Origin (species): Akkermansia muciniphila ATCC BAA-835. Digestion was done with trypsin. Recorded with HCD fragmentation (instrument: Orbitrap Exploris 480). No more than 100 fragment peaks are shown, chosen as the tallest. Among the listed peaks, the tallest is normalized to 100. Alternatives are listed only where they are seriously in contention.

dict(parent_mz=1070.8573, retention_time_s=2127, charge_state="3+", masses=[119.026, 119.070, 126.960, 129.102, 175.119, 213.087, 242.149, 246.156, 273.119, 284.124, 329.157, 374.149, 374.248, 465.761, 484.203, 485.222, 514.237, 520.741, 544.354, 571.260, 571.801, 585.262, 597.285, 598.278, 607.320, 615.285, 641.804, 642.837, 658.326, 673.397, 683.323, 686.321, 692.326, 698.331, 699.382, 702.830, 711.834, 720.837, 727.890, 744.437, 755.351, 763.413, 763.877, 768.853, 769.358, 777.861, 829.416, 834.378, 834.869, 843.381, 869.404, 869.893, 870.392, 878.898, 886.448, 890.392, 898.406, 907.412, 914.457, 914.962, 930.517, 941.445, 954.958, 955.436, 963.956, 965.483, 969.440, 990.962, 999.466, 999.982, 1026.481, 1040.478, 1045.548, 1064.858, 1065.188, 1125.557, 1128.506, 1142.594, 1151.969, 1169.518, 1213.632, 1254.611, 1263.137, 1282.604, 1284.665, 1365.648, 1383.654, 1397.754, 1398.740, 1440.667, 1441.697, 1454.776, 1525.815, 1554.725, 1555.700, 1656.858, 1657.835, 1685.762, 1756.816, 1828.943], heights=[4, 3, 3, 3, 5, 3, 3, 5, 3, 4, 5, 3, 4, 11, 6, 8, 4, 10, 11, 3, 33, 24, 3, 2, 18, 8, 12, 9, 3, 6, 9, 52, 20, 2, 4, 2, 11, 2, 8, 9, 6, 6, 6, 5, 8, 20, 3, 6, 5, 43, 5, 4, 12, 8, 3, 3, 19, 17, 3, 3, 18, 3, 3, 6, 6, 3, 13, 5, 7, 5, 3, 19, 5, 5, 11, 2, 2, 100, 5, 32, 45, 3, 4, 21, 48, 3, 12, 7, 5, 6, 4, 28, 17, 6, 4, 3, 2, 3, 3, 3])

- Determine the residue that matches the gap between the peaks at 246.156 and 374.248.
  Observed difference: 128.092. Matching residue: lysine (K). Residue mass: 128.095.

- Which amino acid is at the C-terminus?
  Arginine (R).

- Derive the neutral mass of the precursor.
  Take the m/z, subtract 1.00728, multiply what remains by 3, and you get 3209.550 Da.

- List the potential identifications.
  RGDGQTAPDAAELTGNMAGLAAPDWAEGLKAR (prob. 0.99)

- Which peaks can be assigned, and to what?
  175.119 y1
213.087 internal-PD
242.149 internal-AGL
246.156 y2
273.119 internal-TGN
284.124 internal-APD
329.157 b3
374.149 internal-GNMA
374.248 y3
465.761 y8 2+
484.203 internal-PDAAE
485.222 b10 2+
514.237 b5
520.741 b11 2+
544.354 y5
571.801 y10 2+
585.262 b12 2+
597.285 internal-PDAAEL
607.320 y11 2+
615.285 b6
641.804 b13 2+
642.837 y12 2+
658.326 a7
673.397 y6
683.323 b14-H2O 2+
686.321 b7
692.326 b14 2+
699.382 y13 2+
711.834 b15-H2O 2+
720.837 b15 2+
727.890 y14 2+
744.437 y7
763.413 y15 2+
768.853 b16-H2O 2+
769.358 b16-NH3 2+
777.861 b16 2+
834.378 b17-H2O 2+
834.869 b17-NH3 2+
843.381 b17 2+
869.893 b18-H2O 2+
870.392 b18-NH3 2+
878.898 b18 2+
898.406 b9
907.412 b19 2+
914.457 y18 2+
914.962 y18 2+ 13C
930.517 y8
941.445 a10
954.958 b20-H2O 2+
955.436 b20-NH3 2+
963.956 b20 2+
969.440 b10
990.962 b21-NH3 2+
999.466 b21 2+
1026.481 b22-NH3 2+
1040.478 b11
1045.548 y9
1064.858 precursor-H2O 3+
1065.188 precursor-NH3 3+
1125.557 y10-NH3
1142.594 y10
1169.518 b12
1213.632 y11
1254.611 y25-NH3 2+
1263.137 y25 2+
1282.604 b13
1284.665 y12
1365.648 b14-H2O
1383.654 b14
1397.754 y13
1440.667 b15
1441.697 y29 2+
1454.776 y14
1525.815 y15
1554.725 b16
1656.858 y16
1685.762 b17

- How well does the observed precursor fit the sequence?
  The error is -0.7 ppm relative to the theoretical m/z of 1070.8581.